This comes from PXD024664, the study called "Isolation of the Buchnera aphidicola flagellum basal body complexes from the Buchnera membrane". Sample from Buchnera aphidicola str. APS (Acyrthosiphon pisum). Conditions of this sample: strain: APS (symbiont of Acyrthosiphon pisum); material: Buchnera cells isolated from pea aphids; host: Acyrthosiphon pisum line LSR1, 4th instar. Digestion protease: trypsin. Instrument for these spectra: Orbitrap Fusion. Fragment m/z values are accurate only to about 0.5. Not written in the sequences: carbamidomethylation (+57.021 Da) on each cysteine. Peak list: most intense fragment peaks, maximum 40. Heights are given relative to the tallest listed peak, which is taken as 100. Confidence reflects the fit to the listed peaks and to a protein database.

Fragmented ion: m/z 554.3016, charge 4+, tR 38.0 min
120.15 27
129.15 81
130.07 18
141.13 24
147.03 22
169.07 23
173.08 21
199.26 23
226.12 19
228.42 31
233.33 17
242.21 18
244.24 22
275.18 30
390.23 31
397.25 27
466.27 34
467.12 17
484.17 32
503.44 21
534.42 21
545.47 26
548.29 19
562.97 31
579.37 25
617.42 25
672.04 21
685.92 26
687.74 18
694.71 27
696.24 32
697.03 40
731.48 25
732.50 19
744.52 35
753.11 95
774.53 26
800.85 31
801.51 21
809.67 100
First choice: PANNSLLIFRDEINNIDKK
Confidence: 0.99
Precursor error: -1.4 ppm
Bond coverage: 13 of 18
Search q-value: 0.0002
Neutral mass: 2213.177 Da
Order taken from the database: P1-A2, F9-E12
Interpreted peaks: 147.03 y1; 275.18 y2; 390.23 y3; 503.44 y4; 617.42 y5; 731.48 y6; 696.24 y11++; 753.11 y12++; 809.67 y13++; 169.07 b2; 397.25 b4; 199.26 b4++; 484.17 b5; 685.92 b12++; 129.15 y1-H2O; 579.37 b6-H2O; 141.13 a2; 120.15 imm(F)